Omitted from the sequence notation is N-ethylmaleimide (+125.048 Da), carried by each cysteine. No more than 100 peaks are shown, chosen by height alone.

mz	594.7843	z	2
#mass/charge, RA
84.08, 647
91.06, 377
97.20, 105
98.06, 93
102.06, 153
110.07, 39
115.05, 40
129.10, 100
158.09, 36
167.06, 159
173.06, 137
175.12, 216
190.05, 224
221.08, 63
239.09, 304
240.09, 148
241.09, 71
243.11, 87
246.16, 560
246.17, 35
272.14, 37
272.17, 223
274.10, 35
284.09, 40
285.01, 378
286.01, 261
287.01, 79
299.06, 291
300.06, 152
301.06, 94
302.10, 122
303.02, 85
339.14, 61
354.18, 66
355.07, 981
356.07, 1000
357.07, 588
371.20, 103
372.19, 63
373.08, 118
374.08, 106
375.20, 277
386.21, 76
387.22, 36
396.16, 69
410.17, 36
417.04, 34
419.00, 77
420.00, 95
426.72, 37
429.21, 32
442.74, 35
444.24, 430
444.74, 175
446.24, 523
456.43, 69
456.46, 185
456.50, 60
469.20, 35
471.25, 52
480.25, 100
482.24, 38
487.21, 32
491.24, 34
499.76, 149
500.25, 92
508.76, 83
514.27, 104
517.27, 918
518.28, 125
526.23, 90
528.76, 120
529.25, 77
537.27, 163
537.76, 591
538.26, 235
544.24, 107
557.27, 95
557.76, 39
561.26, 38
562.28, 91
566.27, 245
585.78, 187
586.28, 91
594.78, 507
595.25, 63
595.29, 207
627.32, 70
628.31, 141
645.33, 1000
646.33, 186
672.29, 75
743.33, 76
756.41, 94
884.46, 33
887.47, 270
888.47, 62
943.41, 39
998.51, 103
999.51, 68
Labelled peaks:
- Imm-E, 102.06
- y1-NH3+, 158.09
- b2+, 173.06
- y1+, 175.12
- y2+, 246.16
- a3+, 274.10
- b3-H2O+, 284.09
- b3+, 302.10
- y3+, 375.20
- y4-NH3+, 429.21
- y7++, 444.24
- y7++ isotope, 444.74
- y4+, 446.24
- y8-H2O++, 499.76
- y8++, 508.76
- y5+, 517.27
- y5+ isotope, 518.28
- b4-H2O+, 526.23
- y9-NH3++, 528.76
- y9++, 537.27
- b4+, 544.24
- int GEK[GG]Q, 557.27
- prec-H2O++, 585.78
- prec-H2O++ isotope, 586.28
- prec++, 594.78
- prec++ isotope, 595.29
- y6-H2O+, 627.32
- y6-NH3+, 628.31
- y6+, 645.33
- y6+ isotope, 646.33
- b5+, 672.29
- b6+, 743.33
- y7+, 887.47
- y7+ isotope, 888.47
- b8+, 943.41
- y8-H2O+, 998.51
- y8-H2O+ isotope, 999.51
Ranking:
#1 DGEK[GG]QAAEAR (prob. 0.99)
Modifications: a diglycine remnant of ubiquitin on K4 | Formula: C46H77N17O20 | Monoisotopic mass: 1187.5531 Da | Error: +0.8 ppm | Intensity explained: 43% | Cleavages seen: 9 of 9 | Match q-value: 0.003 | Observed mass: 1187.554 Da | Order not shown by the fragments: none

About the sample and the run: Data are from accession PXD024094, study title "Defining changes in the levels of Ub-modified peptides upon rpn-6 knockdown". Organism(s): Caenorhabditis elegans. Conditions of this sample: material: whole worms; genotype: wild type; time: day 5 of adulthood; extract: diGly (K-ε-GG) peptide enrichment; treatment: rpn-6 RNAi. Digestion of the proteins employed trypsin. Tandem mass spectra were obtained on Q Exactive HF by means of HCD fragmentation.